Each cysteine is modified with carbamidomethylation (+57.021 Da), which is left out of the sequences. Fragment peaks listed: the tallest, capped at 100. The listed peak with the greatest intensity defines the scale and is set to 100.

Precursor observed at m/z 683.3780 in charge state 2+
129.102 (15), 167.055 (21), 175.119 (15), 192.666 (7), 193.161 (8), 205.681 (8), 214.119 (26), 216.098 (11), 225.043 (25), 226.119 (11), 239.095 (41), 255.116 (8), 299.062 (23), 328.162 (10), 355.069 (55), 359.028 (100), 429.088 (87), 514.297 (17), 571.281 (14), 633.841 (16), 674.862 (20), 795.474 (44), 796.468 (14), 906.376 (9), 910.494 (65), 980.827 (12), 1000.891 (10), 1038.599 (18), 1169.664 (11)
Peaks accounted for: nothing assigned
Sequences that fit: unknown

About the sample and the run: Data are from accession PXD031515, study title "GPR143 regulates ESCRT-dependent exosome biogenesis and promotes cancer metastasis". Sample organism: Homo sapiens. Data acquired on Q Exactive.